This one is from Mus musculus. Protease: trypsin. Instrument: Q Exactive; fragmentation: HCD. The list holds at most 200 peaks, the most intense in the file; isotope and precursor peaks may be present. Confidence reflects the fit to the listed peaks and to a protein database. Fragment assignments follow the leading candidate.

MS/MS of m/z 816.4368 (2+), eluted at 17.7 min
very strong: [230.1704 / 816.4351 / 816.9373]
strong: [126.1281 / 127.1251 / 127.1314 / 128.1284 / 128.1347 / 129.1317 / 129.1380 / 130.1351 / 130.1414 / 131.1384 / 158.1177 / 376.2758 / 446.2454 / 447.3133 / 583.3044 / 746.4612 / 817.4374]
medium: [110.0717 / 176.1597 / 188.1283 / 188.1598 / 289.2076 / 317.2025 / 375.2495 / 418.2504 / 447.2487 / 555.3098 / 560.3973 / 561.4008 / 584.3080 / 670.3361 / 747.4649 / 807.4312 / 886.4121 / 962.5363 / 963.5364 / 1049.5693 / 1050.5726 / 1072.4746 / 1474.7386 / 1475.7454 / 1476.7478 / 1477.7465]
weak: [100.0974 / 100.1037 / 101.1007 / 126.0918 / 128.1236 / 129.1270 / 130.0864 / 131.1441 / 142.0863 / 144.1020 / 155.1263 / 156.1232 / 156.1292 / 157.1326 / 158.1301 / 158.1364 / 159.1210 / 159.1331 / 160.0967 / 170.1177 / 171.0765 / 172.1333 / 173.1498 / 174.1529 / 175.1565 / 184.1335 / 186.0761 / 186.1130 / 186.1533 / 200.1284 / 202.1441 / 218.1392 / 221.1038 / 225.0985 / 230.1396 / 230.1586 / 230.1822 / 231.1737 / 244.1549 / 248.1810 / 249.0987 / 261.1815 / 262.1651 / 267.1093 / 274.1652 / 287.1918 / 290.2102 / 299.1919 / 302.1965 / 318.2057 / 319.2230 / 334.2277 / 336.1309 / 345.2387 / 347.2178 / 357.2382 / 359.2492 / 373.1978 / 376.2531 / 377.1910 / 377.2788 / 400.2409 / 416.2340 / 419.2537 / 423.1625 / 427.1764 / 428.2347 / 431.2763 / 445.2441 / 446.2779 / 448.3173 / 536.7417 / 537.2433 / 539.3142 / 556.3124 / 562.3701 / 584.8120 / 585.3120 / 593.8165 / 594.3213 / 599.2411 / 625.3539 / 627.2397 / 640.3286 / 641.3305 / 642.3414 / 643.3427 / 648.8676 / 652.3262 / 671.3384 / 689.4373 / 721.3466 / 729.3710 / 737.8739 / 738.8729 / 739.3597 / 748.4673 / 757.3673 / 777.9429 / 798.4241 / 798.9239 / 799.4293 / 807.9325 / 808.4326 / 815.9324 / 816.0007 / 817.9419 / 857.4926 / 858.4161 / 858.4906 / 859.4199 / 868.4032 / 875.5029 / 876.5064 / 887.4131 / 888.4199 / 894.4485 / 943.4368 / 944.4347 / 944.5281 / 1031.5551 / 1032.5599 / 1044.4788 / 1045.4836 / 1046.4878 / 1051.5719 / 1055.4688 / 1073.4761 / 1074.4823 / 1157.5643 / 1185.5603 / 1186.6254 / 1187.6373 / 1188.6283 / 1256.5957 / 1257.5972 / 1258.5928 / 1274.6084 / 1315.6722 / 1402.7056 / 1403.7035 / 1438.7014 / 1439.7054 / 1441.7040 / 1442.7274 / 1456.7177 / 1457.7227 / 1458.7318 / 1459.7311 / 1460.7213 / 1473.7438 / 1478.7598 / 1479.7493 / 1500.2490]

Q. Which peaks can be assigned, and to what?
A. 376.2758 y1 | 447.3133 y2 | 560.3973 y3 | 689.4373 y4 | 746.4612 y5 | 875.5029 y6 | 962.5363 y7 | 1049.5693 y8 | 1186.6254 y9 | 593.8165 y9++ | 1315.6722 y10 | 317.2025 b1 | 446.2454 b2 | 583.3044 b3 | 670.3361 b4 | 757.3673 b5 | 886.4121 b6 | 943.4368 b7 | 1072.4746 b8 | 536.7417 b8++ | 1185.5603 b9 | 1256.5957 b10 | 359.2492 y1-NH3 | 857.4926 y6-H2O | 944.5281 y7-H2O | 1031.5551 y8-H2O | 428.2347 b2-H2O | 652.3262 b4-H2O | 739.3597 b5-H2O | 868.4032 b6-H2O | 289.2076 a1 | 418.2504 a2 | 555.3098 a3 | 642.3414 a4 | 729.3710 a5 | 858.4161 a6 | 1044.4788 a8 | 1157.5643 a9 | 807.4312 parent-H2O++ | 816.4351 parent++ | 225.0985 internal HS | 249.0987 internal EH-H2O | 267.1093 internal EH | 110.0717 H immonium | 230.1704 whole tag | 126.1281 tag reporter | 127.1251 tag reporter | 127.1314 tag reporter | 128.1236 tag reporter | 128.1284 tag reporter | 128.1347 tag reporter | 129.1270 tag reporter | 129.1317 tag reporter | 129.1380 tag reporter | 130.1351 tag reporter | 130.1414 tag reporter | 131.1384 tag reporter | 131.1441 tag reporter | 231.1737 whole tag isotope | 290.2102 a1 isotope | 318.2057 b1 isotope | 377.2788 y1 isotope | 419.2537 a2 isotope | 447.2487 b2 isotope | 448.3173 y2 isotope | 537.2433 b8++ isotope | 556.3124 a3 isotope | 561.4008 y3 isotope | 584.3080 b3 isotope | 585.3120 b3 2nd isotope | 594.3213 y9++ isotope | 643.3427 a4 isotope | 671.3384 b4 isotope | 747.4649 y5 isotope | 748.4673 y5 2nd isotope | 807.9325 parent-H2O++ isotope | 808.4326 parent-H2O++ 2nd isotope | 816.9373 parent++ isotope | 817.4374 parent++ 2nd isotope | 817.9419 parent++ 3rd isotope | 858.4906 y6-H2O isotope | 859.4199 a6 isotope | 876.5064 y6 isotope | 887.4131 b6 isotope | 888.4199 b6 2nd isotope | 944.4347 b7 isotope | 963.5364 y7 isotope | 1032.5599 y8-H2O isotope | 1045.4836 a8 isotope | 1046.4878 a8 2nd isotope | 1050.5726 y8 isotope | 1051.5719 y8 2nd isotope | 1073.4761 b8 isotope | 1074.4823 b8 2nd isotope | 1187.6373 y9 isotope | 1257.5972 b10 isotope | 1258.5928 b10 2nd isotope

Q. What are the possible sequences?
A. (+229.16)-SEHSSEGELAK(+229.16)
Confidence: confident, 99%